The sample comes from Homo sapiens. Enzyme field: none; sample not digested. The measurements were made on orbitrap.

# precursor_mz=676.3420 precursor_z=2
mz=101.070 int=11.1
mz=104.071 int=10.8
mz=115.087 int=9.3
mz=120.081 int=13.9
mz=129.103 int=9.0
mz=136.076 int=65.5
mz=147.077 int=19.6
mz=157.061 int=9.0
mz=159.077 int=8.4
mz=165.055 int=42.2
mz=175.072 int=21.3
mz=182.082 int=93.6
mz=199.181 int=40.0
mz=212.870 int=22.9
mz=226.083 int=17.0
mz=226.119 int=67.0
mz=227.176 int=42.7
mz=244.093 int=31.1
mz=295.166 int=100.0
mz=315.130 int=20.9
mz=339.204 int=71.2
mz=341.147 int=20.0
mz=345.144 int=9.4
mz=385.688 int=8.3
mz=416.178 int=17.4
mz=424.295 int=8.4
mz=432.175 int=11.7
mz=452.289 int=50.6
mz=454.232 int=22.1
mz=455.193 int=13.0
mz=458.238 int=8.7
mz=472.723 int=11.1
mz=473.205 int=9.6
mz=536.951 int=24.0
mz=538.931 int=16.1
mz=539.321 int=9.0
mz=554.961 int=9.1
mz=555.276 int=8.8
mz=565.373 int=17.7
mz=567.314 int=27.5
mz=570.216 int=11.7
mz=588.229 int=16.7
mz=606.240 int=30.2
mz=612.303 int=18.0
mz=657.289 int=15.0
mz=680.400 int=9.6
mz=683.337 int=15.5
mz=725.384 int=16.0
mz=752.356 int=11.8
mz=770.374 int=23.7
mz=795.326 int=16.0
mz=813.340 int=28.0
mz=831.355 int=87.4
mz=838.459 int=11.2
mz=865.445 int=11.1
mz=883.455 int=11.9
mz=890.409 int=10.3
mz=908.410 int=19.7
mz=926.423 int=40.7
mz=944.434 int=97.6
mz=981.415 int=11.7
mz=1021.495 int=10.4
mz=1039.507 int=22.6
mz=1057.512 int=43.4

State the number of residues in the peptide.
Number of residues: 13.

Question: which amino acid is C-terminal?
Y, that is, tyrosine.

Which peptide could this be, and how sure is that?
SSSAGTDPQLLLY (99%)

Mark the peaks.
y(2) 295.166 | b(10) 944.434 | y(1) 182.082 | b(9) 831.355 | int. PQL 339.204 | int. PQ 226.119 | immonium Y 136.076 | int. PQLL 452.289 | b(11) 1057.512 | int. LL 227.176 | b(10)-H2O 926.423 | int. LL-CO 199.181 | b(3)-H2O 244.093 | b(7) 606.240 | b(9)-H2O 813.340 | b(11)-H2O 1039.507 | int. DPQL 454.232 | b(2) 175.072 | b(4)-H2O 315.130 | int. DPQ 341.147 | a(2) 147.077 | int. PQLLL 565.373 | b(7)-H2O 588.229 | immonium Q 101.070 | b(6)-H2O 473.205 | int. AGTD 345.144 | b(2)-H2O 157.061 | int. SA 159.077

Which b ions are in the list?
b2, b7, b9, b10 and b11.

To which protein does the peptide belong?
Chondroitin sulfate proteoglycan 4 (CSPG4, Q6UVK1), residues 1608 to 1620.

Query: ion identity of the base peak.
m/z: 295.166 | Ion: y(2) | Description: the last 2 residues (LY), charge 1+

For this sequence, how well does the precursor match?
The deviation from the calculated m/z of 676.3406 is +2.0 ppm.